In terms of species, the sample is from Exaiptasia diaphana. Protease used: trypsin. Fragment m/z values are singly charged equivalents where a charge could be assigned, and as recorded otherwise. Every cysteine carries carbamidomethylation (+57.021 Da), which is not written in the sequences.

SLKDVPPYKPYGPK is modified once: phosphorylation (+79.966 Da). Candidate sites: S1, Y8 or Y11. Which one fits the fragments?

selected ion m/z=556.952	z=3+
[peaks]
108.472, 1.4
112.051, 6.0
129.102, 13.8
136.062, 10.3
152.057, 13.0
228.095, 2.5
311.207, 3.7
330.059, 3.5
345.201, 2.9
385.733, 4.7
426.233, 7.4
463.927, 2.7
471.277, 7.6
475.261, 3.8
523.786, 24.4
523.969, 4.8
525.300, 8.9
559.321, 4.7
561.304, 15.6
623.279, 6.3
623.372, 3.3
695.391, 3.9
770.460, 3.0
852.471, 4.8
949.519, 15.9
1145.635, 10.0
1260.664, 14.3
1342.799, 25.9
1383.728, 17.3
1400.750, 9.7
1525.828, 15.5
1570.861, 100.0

Result: site S1, S[Phospho]LKDVPPYKPYGPK. Localization to S1 is in line with y9^2 at 523.786, y8 at 949.519 and y11 at 1260.664; localization to Y8 is not. Ion evidence (y9^2 at 523.786, y5 at 561.304 and y8 at 949.519) fits S1, not Y11.

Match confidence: near certain, 99%
Annotation: y1-H2O 129.102; b3-H3PO4 311.207; y6^2 345.201; b4-H3PO4 426.233; y8^2 475.261; y9^2 523.786; b5-H3PO4 525.300; y5 561.304; b5 623.279; y7 852.471; y8 949.519; y10 1145.635; y11 1260.664